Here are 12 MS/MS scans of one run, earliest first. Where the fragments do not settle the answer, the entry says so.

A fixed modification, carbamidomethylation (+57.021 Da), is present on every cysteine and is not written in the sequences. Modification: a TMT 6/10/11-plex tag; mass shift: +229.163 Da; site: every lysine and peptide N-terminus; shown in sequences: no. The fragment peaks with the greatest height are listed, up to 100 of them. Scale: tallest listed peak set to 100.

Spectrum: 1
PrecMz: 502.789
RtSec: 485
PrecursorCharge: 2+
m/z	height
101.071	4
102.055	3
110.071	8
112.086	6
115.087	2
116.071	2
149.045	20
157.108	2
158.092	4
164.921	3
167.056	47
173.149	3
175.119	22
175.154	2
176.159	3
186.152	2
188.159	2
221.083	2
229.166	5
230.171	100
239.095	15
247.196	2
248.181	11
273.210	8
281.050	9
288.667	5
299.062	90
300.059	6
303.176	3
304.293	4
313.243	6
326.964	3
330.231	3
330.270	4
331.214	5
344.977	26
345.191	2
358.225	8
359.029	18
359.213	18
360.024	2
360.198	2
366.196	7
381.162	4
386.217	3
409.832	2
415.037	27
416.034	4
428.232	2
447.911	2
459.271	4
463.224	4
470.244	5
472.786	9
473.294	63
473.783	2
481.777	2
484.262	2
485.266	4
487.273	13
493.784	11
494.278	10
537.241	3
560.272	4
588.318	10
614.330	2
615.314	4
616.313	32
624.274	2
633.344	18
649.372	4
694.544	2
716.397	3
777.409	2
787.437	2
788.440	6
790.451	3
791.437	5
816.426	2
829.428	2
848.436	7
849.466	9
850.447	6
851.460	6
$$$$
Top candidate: no confident match
Measured neutral mass: 1003.563 Da

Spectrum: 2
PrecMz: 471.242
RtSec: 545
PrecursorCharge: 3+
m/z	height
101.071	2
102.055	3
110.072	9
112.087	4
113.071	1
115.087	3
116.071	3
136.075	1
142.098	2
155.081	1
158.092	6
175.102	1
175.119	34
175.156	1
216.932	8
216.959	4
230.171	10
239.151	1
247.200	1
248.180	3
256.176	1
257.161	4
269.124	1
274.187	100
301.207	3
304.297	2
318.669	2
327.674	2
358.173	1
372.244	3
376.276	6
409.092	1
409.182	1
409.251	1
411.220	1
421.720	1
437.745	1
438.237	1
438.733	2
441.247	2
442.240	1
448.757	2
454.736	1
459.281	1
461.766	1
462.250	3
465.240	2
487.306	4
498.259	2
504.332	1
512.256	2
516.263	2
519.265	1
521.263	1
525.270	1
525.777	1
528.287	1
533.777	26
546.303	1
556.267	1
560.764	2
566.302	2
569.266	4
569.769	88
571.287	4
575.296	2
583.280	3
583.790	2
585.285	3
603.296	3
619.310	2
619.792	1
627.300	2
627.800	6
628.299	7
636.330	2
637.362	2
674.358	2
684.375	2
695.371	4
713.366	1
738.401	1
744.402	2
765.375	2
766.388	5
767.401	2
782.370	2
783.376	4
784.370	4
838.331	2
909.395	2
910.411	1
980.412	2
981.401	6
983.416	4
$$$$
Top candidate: not identified
Measured neutral mass: 1410.704 Da

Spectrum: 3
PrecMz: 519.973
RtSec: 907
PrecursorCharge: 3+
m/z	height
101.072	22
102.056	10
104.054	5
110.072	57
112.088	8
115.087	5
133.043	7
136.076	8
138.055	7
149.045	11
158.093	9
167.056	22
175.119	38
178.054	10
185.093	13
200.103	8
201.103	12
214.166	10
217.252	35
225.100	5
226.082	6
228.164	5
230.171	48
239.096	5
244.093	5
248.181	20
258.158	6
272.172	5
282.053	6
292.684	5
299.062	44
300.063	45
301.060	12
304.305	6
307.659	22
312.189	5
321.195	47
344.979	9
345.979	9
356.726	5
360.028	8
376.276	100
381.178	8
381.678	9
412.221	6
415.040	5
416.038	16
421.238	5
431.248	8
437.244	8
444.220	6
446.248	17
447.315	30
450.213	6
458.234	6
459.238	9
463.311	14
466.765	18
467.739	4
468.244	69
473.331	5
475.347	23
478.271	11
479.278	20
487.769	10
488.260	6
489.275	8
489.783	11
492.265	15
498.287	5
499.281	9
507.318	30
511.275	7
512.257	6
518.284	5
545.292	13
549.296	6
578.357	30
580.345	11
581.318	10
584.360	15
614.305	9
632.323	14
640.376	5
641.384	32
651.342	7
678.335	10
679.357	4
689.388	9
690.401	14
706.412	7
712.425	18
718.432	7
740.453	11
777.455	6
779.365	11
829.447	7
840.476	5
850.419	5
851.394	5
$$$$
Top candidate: none found
Measured neutral mass: 1556.897 Da

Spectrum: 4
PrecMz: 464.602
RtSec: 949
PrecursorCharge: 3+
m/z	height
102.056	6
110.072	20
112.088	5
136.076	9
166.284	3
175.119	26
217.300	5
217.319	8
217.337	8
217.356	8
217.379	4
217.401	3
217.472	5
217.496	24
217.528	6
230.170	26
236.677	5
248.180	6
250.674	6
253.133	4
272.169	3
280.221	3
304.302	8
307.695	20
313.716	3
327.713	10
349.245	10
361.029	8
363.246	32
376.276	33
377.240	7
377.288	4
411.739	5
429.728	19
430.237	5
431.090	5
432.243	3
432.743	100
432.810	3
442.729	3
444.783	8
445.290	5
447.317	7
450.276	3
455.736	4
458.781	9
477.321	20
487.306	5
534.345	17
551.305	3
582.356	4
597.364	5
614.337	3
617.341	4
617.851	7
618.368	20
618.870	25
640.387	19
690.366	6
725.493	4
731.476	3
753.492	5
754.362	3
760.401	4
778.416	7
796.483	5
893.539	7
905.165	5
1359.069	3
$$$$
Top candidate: RLDEDSAK (confidence 55%)
Measured neutral mass: 1390.784 Da
Peak annotations: y1 at 376.276 | y2 at 447.317 | y3 at 534.345 | y5 at 778.416 | b3^2 at 307.695 | b5^2 at 429.728 | y5-18 at 760.401 | imm E at 102.056 | imm R-17 at 112.088 | intact tag at 230.170

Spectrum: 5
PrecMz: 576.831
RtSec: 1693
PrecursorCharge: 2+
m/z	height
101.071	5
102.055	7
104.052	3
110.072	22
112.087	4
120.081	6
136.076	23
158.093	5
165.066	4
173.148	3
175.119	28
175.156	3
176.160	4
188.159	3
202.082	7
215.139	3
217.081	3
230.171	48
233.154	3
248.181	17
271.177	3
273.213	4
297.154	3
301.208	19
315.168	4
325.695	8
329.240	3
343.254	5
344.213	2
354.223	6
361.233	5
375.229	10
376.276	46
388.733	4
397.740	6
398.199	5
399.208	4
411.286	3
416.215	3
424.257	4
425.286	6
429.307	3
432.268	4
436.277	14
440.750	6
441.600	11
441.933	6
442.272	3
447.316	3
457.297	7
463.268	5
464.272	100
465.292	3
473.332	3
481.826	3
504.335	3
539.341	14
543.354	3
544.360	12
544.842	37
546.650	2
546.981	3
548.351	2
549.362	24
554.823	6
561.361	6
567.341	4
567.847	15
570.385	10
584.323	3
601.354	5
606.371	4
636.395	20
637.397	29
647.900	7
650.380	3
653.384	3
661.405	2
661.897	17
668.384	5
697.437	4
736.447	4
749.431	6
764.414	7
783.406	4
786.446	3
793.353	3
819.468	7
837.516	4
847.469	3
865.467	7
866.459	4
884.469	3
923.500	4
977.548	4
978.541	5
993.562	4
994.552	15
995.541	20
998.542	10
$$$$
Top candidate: GGISGYTLR (confidence 75%)
Measured neutral mass: 1151.647 Da
Peak annotations: y1 at 175.119 | y8 at 866.459 | b2 at 344.213 | b3 at 457.297 | b5 at 601.354 | b6 at 764.414 | b7 at 865.467 | b8 at 978.541 | y1-17 at 158.093 | y2-17 at 271.177 | a3 at 429.307 | imm R-17 at 112.087 | imm Y at 136.076 | intact tag at 230.171

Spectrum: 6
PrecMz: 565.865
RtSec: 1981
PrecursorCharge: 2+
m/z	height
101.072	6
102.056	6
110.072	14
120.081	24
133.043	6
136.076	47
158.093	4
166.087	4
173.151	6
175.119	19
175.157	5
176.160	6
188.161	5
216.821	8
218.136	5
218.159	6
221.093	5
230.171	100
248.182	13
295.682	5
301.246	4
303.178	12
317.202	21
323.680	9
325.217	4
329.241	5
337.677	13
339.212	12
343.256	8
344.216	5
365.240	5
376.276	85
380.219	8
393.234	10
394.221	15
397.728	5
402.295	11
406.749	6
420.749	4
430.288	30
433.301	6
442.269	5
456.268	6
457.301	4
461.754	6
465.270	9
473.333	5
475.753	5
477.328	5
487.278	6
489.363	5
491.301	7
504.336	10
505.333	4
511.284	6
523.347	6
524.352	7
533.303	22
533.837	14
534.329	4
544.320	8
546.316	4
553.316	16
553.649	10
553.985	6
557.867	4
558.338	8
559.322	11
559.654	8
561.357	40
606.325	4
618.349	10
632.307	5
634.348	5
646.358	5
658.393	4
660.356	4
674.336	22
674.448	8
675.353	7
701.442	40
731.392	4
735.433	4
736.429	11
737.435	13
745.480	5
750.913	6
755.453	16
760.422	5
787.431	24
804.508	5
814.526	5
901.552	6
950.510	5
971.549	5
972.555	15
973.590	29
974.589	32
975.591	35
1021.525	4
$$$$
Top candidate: none found
Measured neutral mass: 1129.715 Da

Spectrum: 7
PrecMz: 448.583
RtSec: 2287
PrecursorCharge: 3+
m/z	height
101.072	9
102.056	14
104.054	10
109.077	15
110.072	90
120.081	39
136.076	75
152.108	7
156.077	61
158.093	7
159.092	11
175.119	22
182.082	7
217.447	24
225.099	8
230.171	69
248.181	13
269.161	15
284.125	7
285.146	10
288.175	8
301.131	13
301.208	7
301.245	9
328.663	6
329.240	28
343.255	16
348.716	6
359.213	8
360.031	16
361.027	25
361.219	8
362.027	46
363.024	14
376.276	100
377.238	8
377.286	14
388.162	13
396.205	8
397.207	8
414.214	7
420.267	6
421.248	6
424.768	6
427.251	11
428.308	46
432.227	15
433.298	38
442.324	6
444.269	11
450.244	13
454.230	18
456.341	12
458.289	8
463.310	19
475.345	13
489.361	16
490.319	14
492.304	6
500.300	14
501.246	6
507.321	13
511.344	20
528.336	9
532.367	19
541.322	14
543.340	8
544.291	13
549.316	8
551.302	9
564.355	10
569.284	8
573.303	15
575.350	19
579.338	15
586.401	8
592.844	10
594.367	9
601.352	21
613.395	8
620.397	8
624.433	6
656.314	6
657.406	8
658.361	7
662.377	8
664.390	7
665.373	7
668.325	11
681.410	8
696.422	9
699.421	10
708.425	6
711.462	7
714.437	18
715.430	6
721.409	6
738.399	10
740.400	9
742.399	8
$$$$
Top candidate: no confident match
Measured neutral mass: 1342.727 Da

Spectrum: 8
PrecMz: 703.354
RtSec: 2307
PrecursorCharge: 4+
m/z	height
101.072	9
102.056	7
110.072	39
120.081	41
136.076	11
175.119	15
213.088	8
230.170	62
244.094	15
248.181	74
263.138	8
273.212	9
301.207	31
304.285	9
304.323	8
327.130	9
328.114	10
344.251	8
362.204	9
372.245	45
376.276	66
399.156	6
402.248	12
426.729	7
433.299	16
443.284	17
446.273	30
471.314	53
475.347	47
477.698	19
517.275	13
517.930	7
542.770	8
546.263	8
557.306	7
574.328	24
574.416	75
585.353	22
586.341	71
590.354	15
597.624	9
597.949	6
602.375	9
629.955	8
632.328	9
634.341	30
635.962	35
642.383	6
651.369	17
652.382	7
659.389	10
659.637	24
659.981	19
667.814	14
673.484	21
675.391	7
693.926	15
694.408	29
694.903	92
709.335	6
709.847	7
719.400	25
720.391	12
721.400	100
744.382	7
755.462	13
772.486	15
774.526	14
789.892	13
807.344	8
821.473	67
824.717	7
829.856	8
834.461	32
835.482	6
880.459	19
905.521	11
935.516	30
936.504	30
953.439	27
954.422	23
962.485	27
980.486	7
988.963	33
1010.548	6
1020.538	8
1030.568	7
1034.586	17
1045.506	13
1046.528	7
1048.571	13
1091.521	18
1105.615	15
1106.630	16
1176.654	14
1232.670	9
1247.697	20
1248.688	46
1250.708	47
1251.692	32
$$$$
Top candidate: no confident match
Measured neutral mass: 2809.387 Da
Part of the spectrum fits: AAAFEDQENETVVVK, charge 3, m/z 703.38; its peaks: b2 at 372.245 | y1 at 376.276 | b3 at 443.284 | y2 at 475.347 | y3 at 574.416 | b4 at 590.354 | y4 at 673.484 | y5 at 774.526 | b7 at 962.485 | b8 at 1091.521

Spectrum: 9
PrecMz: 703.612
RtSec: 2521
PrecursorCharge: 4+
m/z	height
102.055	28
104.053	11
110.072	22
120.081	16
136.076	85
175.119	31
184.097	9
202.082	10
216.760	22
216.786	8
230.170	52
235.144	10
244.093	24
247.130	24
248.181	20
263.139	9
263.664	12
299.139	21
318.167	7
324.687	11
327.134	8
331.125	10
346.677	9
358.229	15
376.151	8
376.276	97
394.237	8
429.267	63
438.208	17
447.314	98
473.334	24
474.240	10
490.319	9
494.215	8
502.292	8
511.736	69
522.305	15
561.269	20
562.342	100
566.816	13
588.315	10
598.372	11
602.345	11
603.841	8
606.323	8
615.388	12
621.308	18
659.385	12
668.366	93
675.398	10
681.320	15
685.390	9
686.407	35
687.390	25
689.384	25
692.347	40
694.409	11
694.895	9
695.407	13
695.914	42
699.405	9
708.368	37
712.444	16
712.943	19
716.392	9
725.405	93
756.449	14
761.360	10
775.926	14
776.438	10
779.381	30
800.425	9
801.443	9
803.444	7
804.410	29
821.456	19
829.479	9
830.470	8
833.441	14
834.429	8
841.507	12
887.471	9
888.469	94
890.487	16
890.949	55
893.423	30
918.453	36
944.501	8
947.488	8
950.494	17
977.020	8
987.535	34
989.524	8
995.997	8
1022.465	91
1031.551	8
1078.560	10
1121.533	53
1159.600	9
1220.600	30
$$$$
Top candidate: none found
Measured neutral mass: 2810.419 Da

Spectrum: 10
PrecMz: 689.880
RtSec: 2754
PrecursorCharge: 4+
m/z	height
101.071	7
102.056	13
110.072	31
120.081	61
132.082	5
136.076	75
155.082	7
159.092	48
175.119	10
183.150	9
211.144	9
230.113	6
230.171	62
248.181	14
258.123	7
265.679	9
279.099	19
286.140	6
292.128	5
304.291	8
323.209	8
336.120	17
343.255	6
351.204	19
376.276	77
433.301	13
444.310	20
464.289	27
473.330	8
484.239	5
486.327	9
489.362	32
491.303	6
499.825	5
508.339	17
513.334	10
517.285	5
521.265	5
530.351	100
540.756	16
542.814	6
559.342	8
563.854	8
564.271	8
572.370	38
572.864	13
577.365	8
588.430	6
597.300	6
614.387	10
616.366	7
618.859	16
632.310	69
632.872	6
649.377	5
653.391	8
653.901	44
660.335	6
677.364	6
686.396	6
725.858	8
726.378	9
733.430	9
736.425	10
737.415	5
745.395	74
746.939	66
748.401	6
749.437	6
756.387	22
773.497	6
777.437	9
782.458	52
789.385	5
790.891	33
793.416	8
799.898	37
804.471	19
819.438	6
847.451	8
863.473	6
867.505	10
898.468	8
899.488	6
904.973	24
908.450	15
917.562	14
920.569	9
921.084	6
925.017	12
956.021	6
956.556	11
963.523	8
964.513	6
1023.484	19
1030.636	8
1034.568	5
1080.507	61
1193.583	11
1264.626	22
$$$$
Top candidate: not identified
Measured neutral mass: 2755.491 Da

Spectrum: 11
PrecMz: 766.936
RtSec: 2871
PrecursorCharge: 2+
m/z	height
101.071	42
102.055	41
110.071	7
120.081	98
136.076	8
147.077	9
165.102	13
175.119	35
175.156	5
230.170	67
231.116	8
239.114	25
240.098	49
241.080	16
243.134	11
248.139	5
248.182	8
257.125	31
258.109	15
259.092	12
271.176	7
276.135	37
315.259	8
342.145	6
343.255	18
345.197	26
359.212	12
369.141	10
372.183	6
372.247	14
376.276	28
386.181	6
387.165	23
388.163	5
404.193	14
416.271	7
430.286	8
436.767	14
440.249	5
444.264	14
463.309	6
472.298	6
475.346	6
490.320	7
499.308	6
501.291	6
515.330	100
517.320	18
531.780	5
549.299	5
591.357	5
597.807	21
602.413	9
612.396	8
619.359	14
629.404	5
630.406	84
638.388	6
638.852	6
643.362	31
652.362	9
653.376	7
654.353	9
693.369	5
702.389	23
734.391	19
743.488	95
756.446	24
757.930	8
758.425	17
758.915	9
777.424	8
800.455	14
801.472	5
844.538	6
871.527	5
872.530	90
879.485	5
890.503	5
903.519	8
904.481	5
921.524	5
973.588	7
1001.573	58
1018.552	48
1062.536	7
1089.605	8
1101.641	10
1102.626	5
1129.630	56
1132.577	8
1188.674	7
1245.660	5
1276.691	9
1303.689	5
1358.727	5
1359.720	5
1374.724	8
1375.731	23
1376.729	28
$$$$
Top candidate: no confident match
Measured neutral mass: 1531.857 Da

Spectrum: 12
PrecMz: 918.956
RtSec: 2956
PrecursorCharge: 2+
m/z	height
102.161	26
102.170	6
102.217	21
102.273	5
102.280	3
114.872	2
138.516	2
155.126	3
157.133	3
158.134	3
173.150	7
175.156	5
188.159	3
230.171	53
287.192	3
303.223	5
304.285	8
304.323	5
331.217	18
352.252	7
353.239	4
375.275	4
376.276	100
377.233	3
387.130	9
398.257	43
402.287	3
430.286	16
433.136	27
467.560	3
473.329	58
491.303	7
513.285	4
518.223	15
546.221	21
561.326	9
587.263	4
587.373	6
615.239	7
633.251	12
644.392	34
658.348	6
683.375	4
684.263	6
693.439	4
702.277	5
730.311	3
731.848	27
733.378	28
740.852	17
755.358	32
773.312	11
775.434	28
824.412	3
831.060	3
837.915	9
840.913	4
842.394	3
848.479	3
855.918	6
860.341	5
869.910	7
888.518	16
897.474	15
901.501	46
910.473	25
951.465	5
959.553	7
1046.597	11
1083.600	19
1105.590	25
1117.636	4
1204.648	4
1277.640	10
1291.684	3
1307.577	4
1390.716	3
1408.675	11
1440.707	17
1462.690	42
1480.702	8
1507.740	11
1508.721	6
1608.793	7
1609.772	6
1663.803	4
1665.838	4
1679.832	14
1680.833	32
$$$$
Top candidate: no peptide assigned
Measured neutral mass: 1835.897 Da

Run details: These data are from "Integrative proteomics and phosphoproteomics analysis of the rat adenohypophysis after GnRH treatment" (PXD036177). Biological source: Rattus norvegicus. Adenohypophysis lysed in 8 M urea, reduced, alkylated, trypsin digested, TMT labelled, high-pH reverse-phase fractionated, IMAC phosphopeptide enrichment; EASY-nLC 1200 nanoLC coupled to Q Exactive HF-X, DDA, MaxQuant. Sample details: material: adenohypophysis; multiplexed conditions: negative control and GnRH (gonadorelin) treated. The proteins had been digested by trypsin. MS2 fragmentation method: HCD.